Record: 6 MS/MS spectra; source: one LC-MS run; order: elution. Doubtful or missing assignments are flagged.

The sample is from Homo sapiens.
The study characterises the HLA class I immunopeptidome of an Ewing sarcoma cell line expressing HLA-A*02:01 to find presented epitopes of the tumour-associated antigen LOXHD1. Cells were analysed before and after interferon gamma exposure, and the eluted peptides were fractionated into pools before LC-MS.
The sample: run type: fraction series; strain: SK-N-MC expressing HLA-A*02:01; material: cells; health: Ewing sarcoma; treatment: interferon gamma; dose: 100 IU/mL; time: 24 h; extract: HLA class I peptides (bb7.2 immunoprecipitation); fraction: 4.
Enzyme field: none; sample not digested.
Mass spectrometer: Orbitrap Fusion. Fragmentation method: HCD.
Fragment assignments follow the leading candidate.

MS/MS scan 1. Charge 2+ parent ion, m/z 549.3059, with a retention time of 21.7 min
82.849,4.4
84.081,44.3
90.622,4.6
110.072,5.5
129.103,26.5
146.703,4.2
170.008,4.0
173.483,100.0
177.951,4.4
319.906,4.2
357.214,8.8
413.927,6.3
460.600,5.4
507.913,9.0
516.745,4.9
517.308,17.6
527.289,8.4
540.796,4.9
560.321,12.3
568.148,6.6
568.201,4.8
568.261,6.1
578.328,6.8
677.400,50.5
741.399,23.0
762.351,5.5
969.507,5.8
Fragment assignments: none made
Likeliest peptide: not identified
Observed mass: 1096.597 Da

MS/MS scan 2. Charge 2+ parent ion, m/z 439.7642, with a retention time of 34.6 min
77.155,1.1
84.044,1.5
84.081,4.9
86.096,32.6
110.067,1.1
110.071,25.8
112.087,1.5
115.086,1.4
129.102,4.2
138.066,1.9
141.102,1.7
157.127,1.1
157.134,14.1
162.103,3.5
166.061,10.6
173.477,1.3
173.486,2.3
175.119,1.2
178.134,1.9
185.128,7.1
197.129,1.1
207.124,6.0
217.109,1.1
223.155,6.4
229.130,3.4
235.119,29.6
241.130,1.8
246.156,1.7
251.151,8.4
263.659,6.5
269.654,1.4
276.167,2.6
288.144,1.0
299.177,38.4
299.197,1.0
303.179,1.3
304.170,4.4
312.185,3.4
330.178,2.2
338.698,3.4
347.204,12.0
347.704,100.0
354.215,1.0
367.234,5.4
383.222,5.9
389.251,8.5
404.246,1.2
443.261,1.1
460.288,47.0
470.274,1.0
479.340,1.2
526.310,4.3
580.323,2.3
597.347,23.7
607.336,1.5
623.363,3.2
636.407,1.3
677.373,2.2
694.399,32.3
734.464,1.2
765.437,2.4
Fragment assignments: y2 +RA at 246.156; y3 +T at 347.204; y4 +L at 460.288; y5 +H at 597.347; y5^2 at 299.177; y6 +P at 694.399; y6^2 at 347.704; y7 +A at 765.437; y7^2 at 383.222; b2 +LA at 185.128; y2-NH3 at 229.130; y3-NH3 at 330.178; y4-NH3 at 443.261; y5-NH3 at 580.323; y6-NH3 at 677.373; y6-H2O^2 at 338.698; a2 at 157.134; int. PH-CO at 207.124; int. HL-CO at 223.155; int. PH at 235.119; int. HL at 251.151; L/I immonium at 86.096; H immonium at 110.071; R-NH3 immonium at 112.087
Likeliest peptide: LAPHLTRA, probability 95%
Chemical formula: C39H67N13O10; Theoretical neutral mass: 877.5134 Da; Cleavages seen: 6 of 7; Organism: Homo sapiens; Observed mass: 877.514 Da

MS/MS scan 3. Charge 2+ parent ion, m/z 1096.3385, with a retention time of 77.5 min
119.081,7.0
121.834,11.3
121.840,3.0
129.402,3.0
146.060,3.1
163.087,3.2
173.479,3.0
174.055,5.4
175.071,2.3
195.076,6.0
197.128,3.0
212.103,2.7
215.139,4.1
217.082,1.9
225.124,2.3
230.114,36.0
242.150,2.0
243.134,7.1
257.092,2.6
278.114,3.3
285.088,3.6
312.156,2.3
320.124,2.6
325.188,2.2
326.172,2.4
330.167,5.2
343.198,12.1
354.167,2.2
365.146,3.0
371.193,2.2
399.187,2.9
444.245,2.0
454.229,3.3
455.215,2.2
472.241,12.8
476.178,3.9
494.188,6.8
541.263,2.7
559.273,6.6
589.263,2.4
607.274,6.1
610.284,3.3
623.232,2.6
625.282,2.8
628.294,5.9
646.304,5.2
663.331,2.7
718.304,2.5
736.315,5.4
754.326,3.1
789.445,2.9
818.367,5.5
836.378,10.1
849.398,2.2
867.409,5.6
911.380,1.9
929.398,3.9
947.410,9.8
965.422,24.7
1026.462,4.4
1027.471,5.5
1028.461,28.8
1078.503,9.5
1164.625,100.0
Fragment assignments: none made
Likeliest peptide: unidentified
Observed mass: 2190.662 Da

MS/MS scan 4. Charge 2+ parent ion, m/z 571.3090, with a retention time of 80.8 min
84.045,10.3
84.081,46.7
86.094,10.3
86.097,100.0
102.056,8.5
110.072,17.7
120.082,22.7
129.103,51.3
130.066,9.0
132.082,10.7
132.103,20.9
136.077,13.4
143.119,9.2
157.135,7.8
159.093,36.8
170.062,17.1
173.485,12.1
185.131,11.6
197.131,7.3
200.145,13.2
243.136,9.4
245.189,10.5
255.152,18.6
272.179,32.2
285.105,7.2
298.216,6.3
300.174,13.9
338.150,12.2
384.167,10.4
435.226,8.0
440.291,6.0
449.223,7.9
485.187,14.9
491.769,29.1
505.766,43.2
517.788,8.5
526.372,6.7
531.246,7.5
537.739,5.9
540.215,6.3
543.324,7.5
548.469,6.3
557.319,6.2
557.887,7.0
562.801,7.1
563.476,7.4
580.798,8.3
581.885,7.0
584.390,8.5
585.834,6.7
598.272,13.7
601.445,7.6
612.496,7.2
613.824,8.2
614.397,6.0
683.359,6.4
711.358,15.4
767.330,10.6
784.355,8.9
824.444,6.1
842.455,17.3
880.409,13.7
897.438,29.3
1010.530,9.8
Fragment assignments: y1 +L at 132.103; y2 +I at 245.189; y7 at 842.455; b2 +WL at 300.174; b6 at 784.355; b7 +L at 897.438; b7^2 at 449.223; b8 +I at 1010.530; b8^2 at 505.766; y7-H2O at 824.444; a2 at 272.179; prec-NH3^2 at 562.801; int. AEH at 338.150; int. AEHM(ox) at 485.187; E-H2O immonium at 84.045; L/I immonium at 86.097; E immonium at 102.056; H immonium at 110.072; W immonium at 159.093
Likeliest peptide: WLAEHM(ox)LIL, probability 75%
Observed mass: 1140.603 Da

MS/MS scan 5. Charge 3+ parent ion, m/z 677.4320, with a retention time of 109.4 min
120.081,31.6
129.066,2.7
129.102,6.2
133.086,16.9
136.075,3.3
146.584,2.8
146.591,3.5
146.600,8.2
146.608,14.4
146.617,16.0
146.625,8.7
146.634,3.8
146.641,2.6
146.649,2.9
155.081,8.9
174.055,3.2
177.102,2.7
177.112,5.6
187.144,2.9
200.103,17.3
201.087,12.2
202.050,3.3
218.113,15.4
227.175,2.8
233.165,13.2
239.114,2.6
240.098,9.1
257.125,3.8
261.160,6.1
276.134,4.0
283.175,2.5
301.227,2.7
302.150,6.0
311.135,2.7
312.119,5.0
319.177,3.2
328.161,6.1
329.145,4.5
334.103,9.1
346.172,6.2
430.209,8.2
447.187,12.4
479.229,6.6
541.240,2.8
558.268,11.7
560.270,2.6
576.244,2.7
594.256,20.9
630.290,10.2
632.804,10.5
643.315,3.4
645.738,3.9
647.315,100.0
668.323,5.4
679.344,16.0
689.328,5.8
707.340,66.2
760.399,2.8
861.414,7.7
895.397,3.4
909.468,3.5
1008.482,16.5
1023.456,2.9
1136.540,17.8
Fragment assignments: none made
Likeliest peptide: unidentified
Observed mass: 2029.274 Da

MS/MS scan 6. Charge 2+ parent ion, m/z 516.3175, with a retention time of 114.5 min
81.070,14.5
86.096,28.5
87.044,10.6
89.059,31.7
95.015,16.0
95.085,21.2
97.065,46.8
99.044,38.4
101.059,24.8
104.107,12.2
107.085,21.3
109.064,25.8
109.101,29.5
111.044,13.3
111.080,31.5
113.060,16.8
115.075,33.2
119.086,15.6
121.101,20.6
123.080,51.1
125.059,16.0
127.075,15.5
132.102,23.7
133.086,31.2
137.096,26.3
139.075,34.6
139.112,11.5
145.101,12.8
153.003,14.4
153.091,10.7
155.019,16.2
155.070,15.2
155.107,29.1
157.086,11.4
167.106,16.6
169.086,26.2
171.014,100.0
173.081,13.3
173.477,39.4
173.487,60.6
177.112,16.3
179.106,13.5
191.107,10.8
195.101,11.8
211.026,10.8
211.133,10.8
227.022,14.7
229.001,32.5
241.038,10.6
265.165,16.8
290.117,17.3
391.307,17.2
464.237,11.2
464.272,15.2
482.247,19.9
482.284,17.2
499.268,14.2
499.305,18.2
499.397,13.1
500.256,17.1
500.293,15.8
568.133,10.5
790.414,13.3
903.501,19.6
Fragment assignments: none made
Likeliest peptide: not identified
Observed mass: 1030.620 Da